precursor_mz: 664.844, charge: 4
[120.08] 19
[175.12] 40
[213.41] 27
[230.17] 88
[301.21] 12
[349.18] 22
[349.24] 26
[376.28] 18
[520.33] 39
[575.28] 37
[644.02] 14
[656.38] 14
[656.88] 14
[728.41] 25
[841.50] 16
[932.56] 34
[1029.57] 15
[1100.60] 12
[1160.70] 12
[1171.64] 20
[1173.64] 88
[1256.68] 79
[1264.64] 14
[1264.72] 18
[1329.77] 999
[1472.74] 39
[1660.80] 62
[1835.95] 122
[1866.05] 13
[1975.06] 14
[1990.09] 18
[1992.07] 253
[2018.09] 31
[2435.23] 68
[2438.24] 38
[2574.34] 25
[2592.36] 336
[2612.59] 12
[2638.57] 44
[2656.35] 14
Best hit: (tmt)-FM(ox)K(tmt)DTRPPFTNSGQPESSR [60%]
Fragment matches: 230.17 [intact tag]; 1660.80 [y15]; 175.12 [y1]; 575.28 [y5]; 932.56 [b4-CH4SO]; 2018.09 [b14-CH4SO]; 349.24 [a1]; 349.18 [y3]; 120.08 [imm(F)]; 2656.35 [precursor]

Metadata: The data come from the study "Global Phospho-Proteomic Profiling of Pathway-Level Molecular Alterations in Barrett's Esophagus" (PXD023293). Organism of origin: Homo sapiens. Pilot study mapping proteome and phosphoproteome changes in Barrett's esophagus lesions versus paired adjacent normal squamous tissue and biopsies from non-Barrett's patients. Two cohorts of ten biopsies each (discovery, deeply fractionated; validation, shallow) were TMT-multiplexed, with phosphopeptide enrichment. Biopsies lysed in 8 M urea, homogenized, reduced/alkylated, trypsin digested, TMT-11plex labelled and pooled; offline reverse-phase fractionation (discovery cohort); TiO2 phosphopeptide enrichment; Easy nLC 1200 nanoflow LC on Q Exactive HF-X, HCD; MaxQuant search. Conditions of this sample: material: esophageal biopsy; multiplexed: Barrett's esophagus, paired adjacent normal and non-Barrett's control biopsies. Cleaved with trypsin. Instrument: Q Exactive HF-X. Charge deconvolution was applied to those fragments whose charge was readable.